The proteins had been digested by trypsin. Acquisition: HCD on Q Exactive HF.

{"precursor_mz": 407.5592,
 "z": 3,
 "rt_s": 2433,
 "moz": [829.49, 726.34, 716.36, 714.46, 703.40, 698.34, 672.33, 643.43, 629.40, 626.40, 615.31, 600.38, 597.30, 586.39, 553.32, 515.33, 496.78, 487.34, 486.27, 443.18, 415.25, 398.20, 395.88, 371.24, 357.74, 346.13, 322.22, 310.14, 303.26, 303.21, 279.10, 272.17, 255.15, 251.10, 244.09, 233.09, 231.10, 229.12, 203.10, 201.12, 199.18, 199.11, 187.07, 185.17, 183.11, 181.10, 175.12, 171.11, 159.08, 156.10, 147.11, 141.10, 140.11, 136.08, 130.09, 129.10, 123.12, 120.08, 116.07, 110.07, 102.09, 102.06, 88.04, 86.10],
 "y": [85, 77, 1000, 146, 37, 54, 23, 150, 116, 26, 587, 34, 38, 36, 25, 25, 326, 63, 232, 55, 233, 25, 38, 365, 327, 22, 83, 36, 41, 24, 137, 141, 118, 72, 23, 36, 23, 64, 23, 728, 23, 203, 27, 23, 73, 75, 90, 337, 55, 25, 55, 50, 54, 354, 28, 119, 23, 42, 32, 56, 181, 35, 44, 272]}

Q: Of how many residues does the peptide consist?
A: Length: 10 residues.

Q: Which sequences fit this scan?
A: DLYDAGVK[Propionyl]RK
How sure: 0.90

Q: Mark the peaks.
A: 86.10 [immonium L/I] | 88.04 [a1] | 129.10 [y1-H2O] | 130.09 [y1-NH3] | 136.08 [immonium Y] | 147.11 [y1] | 201.12 [a2] | 229.12 [b2] | 244.09 [int(DAG)] | 303.21 [y2] | 322.22 [y5 2+] | 357.74 [y6 2+] | 415.25 [y7 2+] | 487.34 [y3] | 496.78 [y8 2+] | 553.32 [y9 2+] | 626.40 [y5-NH3] | 643.43 [y5] | 714.46 [y6] | 829.49 [y7]